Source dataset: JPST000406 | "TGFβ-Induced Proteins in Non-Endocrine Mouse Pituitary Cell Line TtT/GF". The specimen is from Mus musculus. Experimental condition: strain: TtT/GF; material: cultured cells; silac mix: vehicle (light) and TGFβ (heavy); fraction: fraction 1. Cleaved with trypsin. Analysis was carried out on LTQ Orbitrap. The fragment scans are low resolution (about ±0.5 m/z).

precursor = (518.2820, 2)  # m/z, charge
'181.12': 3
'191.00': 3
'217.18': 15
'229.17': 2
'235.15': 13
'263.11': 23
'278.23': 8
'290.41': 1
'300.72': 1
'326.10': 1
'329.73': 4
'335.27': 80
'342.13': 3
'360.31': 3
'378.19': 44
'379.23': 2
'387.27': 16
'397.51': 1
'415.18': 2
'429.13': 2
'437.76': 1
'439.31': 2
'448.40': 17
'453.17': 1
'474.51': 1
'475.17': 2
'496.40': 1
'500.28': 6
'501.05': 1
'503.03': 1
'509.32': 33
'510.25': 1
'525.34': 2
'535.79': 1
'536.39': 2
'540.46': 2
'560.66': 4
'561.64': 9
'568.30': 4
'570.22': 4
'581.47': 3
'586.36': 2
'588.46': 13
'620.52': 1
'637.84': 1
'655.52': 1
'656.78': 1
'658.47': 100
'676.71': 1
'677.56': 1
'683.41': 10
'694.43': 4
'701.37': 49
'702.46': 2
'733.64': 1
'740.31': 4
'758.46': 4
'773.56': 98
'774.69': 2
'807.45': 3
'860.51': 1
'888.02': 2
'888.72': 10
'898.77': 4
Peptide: FDDPLLGPR(+6) (prob. 0.99)
Mods: a heavy SILAC label on R9
Precursor error: +0.2 ppm
Intensity explained: 85%
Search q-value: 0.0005
Protein match: Leucine--tRNA ligase, cytoplasmic (Lars1, Q8BMJ2)
Protein's organism: Mus musculus
Ions assigned: 181.12 (y1) | 235.15 (a2) | 263.11 (b2) | 278.23 (y2) | 329.73 (y6^2) | 335.27 (y3) | 360.31 (b3-H2O) | 378.19 (b3) | 379.23 (b3 M+1) | 387.27 (y7^2) | 448.40 (y4) | 509.32 (precursor-H2O^2) | 561.64 (y5) | 588.46 (b5) | 658.47 (y6) | 683.41 (b6-H2O) | 701.37 (b6) | 702.46 (b6 M+1) | 758.46 (b7) | 773.56 (y7) | 774.69 (y7 M+1) | 888.72 (y8)